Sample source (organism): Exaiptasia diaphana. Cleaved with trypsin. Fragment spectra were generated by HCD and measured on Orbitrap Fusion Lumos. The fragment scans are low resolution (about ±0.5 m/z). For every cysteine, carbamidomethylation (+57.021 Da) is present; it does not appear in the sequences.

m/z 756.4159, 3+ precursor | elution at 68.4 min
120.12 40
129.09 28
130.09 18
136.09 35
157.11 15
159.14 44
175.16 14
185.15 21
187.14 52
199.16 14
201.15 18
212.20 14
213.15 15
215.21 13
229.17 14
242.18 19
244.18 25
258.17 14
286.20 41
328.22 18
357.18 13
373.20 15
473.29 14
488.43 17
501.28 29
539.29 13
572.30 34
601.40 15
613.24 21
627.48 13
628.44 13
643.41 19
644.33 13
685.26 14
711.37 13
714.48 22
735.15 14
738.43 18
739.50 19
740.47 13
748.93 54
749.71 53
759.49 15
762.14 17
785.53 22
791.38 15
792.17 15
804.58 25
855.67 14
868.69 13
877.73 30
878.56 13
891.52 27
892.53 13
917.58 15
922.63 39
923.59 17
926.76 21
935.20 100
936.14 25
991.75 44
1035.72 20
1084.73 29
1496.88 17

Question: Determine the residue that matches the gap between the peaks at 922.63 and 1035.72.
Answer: That is a gap of 113.09, so it matches leucine or isoleucine (L/I) (residue mass 113.08).

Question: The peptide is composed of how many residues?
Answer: 21 residues long.

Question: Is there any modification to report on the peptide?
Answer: The answer is no.

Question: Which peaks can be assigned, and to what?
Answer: 935.20 = y17++; 748.93 = y13++; 187.14 = b2+; 159.14 = a2+; 991.75 = y18++; 286.20 = b3+; 922.63 = y8+; 136.09 = Imm-Y; 877.73 = y16++; 804.58 = y14-H2O++; 244.18 = y2-H2O+; 785.53 = y7+; 714.48 = y6+; 1035.72 = y9+; 643.41 = y11++; 923.59 = y8+ M+1; 1496.88 = y13+; 488.43 = y4+; 601.40 = y5+; 157.11 = y1-H2O+; 258.17 = a3+; 175.16 = y1+

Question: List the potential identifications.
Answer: SVVLDGAEPNSYIHALLIISR (confidence 99%)

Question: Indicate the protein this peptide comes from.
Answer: Uncharacterized protein (A0A913X6Z8), residues 200 to 220.

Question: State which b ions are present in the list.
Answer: b2 and b3.

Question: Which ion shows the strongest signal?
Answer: The peak at m/z 935.20 is assigned to y17++, which represents the last 17 residues (DGAEPNSYIHALLIISR), charge 2+.

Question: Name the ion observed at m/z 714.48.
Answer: The peak at m/z 714.48 is assigned to y6+, which represents the last 6 residues (LLIISR), charge 1+.